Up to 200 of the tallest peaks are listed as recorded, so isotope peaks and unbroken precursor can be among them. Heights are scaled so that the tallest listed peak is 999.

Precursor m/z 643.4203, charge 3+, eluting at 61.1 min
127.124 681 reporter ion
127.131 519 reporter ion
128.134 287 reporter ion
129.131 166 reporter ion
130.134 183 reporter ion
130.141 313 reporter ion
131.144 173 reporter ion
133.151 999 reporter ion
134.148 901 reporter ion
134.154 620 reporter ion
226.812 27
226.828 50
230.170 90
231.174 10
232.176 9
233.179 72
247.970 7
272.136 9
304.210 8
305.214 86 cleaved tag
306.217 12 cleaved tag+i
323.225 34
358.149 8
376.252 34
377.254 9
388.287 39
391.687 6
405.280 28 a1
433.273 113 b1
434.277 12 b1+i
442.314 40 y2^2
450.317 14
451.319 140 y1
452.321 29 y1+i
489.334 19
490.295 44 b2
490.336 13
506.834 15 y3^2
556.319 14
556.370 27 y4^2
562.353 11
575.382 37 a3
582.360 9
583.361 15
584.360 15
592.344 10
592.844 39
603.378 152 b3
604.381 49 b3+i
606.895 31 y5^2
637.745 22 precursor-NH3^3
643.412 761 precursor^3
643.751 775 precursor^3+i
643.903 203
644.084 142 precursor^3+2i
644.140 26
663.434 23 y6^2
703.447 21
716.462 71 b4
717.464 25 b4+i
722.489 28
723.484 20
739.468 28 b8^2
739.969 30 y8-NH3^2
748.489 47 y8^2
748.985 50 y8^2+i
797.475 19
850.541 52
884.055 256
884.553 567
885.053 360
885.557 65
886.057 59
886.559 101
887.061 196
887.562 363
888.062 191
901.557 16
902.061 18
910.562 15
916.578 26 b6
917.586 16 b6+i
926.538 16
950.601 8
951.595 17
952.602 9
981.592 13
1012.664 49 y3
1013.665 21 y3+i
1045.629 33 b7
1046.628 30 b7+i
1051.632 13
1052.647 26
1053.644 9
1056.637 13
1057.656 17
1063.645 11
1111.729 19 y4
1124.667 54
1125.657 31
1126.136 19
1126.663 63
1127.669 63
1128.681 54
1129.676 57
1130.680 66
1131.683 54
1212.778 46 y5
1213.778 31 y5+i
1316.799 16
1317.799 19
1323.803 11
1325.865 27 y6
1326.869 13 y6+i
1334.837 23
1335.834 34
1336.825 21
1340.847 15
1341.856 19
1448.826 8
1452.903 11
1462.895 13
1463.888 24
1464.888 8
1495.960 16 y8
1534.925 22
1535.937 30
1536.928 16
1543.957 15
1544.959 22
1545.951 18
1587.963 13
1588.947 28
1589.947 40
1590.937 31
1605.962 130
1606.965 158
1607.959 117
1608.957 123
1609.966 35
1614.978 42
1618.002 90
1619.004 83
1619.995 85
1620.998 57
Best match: [TMTpro]-QGLLTVEK[TMTpro]K[TMTpro] [0.90]
Mass error: +5.3 ppm | Explained intensity: 61% | Cleavages seen: 8 of 8 | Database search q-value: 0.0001 | Observed mass: 1927.239 Da

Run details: The digesting enzyme was trypsin. The instrument used was Orbitrap Fusion Lumos.